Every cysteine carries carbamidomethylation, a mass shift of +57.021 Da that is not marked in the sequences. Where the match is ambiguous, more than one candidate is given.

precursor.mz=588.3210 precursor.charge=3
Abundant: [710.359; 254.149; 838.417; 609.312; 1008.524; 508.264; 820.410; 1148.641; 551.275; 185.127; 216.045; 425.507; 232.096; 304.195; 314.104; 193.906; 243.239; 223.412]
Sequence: ATVVALAEGLQTTFWR [strong]
Theoretical neutral mass: 1761.9414 Da
Matched intensity: 62%
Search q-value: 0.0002
Organism: Mycolicibacterium smegmatis
Neutral mass: 1761.941 Da
Explained peaks: 710.36 y(5), 254.15 b(3)-H2O, 838.42 y(6), 609.31 y(4), 1008.52 y(8), 508.26 y(3), 820.41 y(6)-H2O, 185.13 internal AL

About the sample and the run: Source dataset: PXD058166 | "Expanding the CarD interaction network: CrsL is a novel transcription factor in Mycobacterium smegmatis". Sampled organism(s): Mycolicibacterium smegmatis. Sample conditions: material: cells; genotype: wild type (untagged); time: stationary phase (24 h); medium: Middlebrook 7H9 with 0.2% glycerol and 0.05% Tween 80; extract: anti-FLAG immunoprecipitation eluate. Cleaved with trypsin. These are HCD spectra acquired on Orbitrap Fusion Lumos.